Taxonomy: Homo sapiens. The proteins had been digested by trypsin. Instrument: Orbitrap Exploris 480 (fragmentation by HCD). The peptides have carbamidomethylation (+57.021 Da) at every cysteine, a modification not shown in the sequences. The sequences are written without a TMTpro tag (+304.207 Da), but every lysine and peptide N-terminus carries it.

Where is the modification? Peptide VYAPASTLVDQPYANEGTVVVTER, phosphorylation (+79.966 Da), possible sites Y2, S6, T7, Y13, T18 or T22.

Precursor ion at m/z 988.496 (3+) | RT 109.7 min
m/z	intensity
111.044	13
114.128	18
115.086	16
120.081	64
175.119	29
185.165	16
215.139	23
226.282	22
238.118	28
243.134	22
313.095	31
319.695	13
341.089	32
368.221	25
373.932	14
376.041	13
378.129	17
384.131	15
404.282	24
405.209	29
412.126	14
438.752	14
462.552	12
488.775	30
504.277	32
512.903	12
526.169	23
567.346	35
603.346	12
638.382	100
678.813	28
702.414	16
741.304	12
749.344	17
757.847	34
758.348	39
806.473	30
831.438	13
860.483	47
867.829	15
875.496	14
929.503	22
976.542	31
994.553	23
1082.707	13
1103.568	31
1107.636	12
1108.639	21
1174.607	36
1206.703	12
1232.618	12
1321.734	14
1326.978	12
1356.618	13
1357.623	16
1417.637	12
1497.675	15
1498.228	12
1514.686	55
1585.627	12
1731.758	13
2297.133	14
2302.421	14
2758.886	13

The answer is Y13, corresponding to VYAPASTLVDQPY(ph)ANEGTVVVTER. Take y8 at 860.483, y10 at 1103.568 and y11 at 1174.607: this evidence fits Y13 and not T18. Checked against y13++ at 757.847, b7 at 994.553 and y13 at 1514.686: Y13 fits, no fit for T7. Fits Y13, not S6: y13++ at 757.847, b7 at 994.553 and y13 at 1514.686.

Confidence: very strong
Fragment ions: 175.12: y1, 215.14: int(TL), 313.10: int(PY(ph)-CO), 341.09: int(PY(ph)), 404.28: b1, 405.21: y3, 412.13: int(PY(ph)A), 504.28: y4, 526.17: int(PY(ph)AN), 567.35: b2, 603.35: y5, 638.38: b3, 702.41: y6, 757.85: y13++, 758.35: y13++ isotope, 806.47: b5, 860.48: y8, 875.50: b6-H2O, 976.54: b7-H2O, 994.55: b7, 1103.57: y10, 1107.64: b8, 1174.61: y11, 1206.70: b9, 1321.73: b10, 1417.64: y12, 1514.69: y13